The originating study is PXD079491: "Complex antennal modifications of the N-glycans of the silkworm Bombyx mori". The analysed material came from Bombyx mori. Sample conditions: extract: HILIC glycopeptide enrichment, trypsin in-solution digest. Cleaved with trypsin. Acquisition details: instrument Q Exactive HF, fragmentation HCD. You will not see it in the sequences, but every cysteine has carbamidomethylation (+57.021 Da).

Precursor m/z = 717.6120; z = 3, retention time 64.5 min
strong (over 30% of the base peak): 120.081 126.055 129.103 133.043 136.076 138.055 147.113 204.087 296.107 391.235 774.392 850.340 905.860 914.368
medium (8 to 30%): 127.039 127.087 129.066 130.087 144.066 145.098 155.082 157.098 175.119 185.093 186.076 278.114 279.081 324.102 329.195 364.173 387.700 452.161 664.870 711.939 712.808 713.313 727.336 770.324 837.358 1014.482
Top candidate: CYQCN(+0.98)SEQDKNCGDPFK
Match confidence: moderate, 80%
Also possible: CYQCNSEQ(+0.98)DKNCGDPFK (very low, 5%)
Observed mass: 2149.814 Da
What each peak is (top candidate): {"296.107": "a(2)", "129.103": "y(1)-H2O", "136.076": "imm. Y", "391.235": "y(3)", "120.081": "imm. F", "147.113": "y(1)", "850.340": "y(14)++", "133.043": "a(1)", "914.368": "y(15)++", "905.860": "y(15)-NH3++", "324.102": "b(2)", "130.087": "y(1)-NH3", "770.324": "y(13)++", "713.313": "y(12)++ isotope", "711.939": "parent-NH3+++", "712.808": "y(12)++", "452.161": "b(3)", "837.358": "y(7)"}